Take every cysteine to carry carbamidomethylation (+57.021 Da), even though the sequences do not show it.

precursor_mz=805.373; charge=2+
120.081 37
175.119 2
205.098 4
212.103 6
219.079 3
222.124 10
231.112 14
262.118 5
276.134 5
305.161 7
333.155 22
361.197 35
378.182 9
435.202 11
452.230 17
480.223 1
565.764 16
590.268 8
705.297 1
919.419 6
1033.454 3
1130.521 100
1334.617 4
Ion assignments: F immonium at 120.081 | y1 at 175.119 | internal FG at 205.098 | internal PN at 212.103 | b3 at 276.134 | a4 at 305.161 | b4 at 333.155 | y2 at 361.197 | a5 at 452.230 | b5 at 480.223 | y9 2+ at 565.764 | y4 at 590.268 | y5 at 705.297 | y7 at 919.419 | y9 at 1130.521 | y11 at 1334.617
Suggested sequence: GAFGFPNLTDNDWR
Match confidence: 0.99
Cleavages seen: 8 of 13
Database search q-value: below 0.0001
Neutral mass: 1608.731 Da
Residues the ladder does not order: G1-F3, P6-N7, L8-T9, N11-D12

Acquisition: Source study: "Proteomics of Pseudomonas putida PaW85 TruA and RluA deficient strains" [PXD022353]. Sample species: Pseudomonas putida KT2440. Enzymatic digestion was performed using trypsin. The peptides were measured on LTQ Orbitrap XL.